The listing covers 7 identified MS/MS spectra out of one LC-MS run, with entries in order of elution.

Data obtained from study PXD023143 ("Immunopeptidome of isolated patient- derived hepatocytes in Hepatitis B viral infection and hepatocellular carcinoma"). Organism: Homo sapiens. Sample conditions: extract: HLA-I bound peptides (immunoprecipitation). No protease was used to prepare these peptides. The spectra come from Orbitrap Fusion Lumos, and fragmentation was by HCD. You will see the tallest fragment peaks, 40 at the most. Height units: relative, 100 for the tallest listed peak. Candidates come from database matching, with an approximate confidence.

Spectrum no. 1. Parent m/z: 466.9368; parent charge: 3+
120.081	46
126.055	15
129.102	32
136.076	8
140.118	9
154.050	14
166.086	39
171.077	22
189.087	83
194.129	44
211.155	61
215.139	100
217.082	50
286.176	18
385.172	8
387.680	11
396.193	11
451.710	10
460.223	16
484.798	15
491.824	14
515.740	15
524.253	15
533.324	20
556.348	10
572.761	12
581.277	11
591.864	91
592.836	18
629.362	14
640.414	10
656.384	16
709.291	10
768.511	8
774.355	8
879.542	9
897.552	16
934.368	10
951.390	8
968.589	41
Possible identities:
1) SEAEKAKQKIAPV - 99%
Mods: none
Calculated monoisotopic mass: 1397.7878 Da
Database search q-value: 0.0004
Protein's organism: Homo sapiens
Peaks accounted for:
  189.087 a2
  215.139 y2
  217.082 b2
  286.176 y3
  491.824 y9 2+
  556.348 y10 2+
  591.864 y11 2+
  592.836 b11 2+
  656.384 y12 2+

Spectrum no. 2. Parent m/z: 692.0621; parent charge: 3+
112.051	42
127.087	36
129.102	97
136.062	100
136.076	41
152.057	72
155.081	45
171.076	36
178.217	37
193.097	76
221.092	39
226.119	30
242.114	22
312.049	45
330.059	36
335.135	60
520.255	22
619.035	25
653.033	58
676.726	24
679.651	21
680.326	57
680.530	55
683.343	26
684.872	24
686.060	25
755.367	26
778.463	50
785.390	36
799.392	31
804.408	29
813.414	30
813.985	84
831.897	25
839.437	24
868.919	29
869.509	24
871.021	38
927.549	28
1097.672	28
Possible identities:
1) GYNLATKQTPKEGVKVNKV - 90%
Mods: none
Calculated monoisotopic mass: 2073.1582 Da
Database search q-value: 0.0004
Protein's organism: Homo sapiens
Peaks accounted for:
  136.076 Imm-Y
  193.097 a2
  221.092 b2
  335.135 b3
  686.060 precursor-H2O 3+
  778.463 y14 2+
  813.985 y15 2+
  927.549 y17 2+
  1097.672 y10

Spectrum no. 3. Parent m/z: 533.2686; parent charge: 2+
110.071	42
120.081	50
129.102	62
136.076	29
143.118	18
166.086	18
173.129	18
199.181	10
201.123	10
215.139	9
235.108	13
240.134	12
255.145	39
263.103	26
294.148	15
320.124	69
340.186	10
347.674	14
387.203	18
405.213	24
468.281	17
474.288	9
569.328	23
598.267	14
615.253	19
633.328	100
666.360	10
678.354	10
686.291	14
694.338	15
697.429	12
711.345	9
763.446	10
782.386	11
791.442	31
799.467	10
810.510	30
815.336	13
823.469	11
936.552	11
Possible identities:
1) FDGIPLEKM[+15.9949] - 99%
Mods: oxidation on M9
Calculated monoisotopic mass: 1064.5212 Da
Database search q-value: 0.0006
Protein's organism: Homo sapiens
Peaks accounted for:
  120.081 Imm-F
  235.108 a2
  263.103 b2
  294.148 y2
  320.124 b3
  340.186 internal PLE
  468.281 internal PLEK
  569.328 y5-CH4SO
  633.328 y5
Likely interfering peptide: KLDQVIIHV/2 at m/z 532.83, with y2 255.145, b6 697.429, b7 810.510, y7 823.469, y8 936.552

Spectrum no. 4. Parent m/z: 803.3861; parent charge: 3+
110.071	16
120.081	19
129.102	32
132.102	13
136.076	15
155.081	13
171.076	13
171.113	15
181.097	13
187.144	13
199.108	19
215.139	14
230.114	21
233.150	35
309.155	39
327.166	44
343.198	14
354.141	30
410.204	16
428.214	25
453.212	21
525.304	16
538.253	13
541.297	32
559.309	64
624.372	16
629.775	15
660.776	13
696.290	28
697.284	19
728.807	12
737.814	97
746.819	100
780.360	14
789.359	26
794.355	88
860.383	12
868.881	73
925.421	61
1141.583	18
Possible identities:
1) SEHVEDAGVHSGDATLMLPTQTI - 90%
Mods: none
Calculated monoisotopic mass: 2407.1326 Da
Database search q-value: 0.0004
Protein's organism: Homo sapiens
Peaks accounted for:
  110.071 Imm-H
  132.102 y1
  171.113 internal PT-CO
  181.097 internal PT-H2O
  199.108 internal PT
  215.139 y2-H2O
  230.114 internal TQ
  233.150 y2
  309.155 internal PTQ-H2O
  327.166 internal PTQ
  343.198 y3-H2O
  354.141 b3
  428.214 internal PTQT
  453.212 b4
  541.297 y5-H2O
  559.309 y5
  660.776 b13 2+
  696.290 b14 2+
  697.284 b6
  737.814 b15-H2O 2+
  746.819 b15 2+
  794.355 b16-H2O 2+
  868.881 b17 2+
  925.421 b18 2+

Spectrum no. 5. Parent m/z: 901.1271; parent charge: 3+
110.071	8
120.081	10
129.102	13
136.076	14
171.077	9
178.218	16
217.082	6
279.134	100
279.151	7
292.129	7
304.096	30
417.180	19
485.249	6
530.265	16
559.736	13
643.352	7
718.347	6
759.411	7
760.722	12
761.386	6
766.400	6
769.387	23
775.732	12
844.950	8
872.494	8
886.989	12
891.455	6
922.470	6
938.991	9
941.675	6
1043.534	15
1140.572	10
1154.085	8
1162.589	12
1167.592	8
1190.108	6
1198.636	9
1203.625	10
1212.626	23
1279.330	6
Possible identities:
1) DGMLLLKTPEELQAERNFHTVPY - 90%
Mods: none
Calculated monoisotopic mass: 2700.3581 Da
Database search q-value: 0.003
Protein's organism: Homo sapiens
Peaks accounted for:
  110.071 Imm-H
  120.081 Imm-F
  136.076 Imm-Y
  279.134 y2
  304.096 b3
  417.180 b4
  485.249 internal QAER
  530.265 b5
  643.352 b6
  872.494 b8
  1043.534 b18 2+
  1154.085 b20-NH3 2+
  1162.589 b20 2+

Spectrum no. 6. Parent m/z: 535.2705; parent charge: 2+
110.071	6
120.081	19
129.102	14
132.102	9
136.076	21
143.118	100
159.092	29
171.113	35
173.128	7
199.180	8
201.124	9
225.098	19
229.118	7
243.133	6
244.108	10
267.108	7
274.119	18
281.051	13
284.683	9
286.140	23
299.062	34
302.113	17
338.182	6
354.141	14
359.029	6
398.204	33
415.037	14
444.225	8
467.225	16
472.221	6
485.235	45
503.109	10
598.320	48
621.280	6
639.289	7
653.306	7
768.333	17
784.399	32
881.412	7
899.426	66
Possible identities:
1) GLDWLSHEL - 99%
Mods: none
Calculated monoisotopic mass: 1068.5240 Da
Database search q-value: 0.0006
Protein's organism: Homo sapiens
Peaks accounted for:
  110.071 Imm-H
  132.102 y1
  143.118 a2
  159.092 Imm-W
  171.113 b2
  173.128 internal LS-CO
  201.124 internal LS
  225.098 internal SH
  229.118 internal LD
  243.133 y2-H2O
  267.108 internal HE
  274.119 internal DW-CO
  286.140 b3
  302.113 internal DW
  338.182 internal LSH
  354.141 internal SHE
  398.204 y3
  444.225 a4
  467.225 y4-H2O
  472.221 b4
  485.235 y4
  598.320 y5
  784.399 y6
  881.412 y7-H2O
  899.426 y7

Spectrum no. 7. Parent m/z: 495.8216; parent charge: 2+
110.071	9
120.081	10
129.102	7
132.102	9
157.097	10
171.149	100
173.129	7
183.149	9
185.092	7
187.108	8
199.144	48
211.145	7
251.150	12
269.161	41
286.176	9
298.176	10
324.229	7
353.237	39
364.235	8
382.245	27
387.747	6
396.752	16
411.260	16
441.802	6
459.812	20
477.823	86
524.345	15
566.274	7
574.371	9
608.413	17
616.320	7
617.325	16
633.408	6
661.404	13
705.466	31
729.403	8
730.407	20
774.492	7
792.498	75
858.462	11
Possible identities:
1) VVSPIILHL - 99%
Mods: none
Calculated monoisotopic mass: 989.6274 Da
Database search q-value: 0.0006
Protein's organism: Homo sapiens
Peaks accounted for:
  110.071 Imm-H
  132.102 y1
  157.097 internal SP-CO
  171.149 a2
  183.149 internal PI-CO
  185.092 internal SP
  187.108 internal VS
  199.144 b2
  211.145 internal PI
  251.150 y2-H2O
  269.161 y2
  286.176 b3
  298.176 internal SPI
  324.229 internal PII
  353.237 y6 2+
  364.235 y3-H2O
  382.245 y3
  387.747 y7-H2O 2+
  396.752 y7 2+
  411.260 internal SPII
  574.371 internal PIILH
  608.413 y5
  705.466 y6
  774.492 y7-H2O
  792.498 y7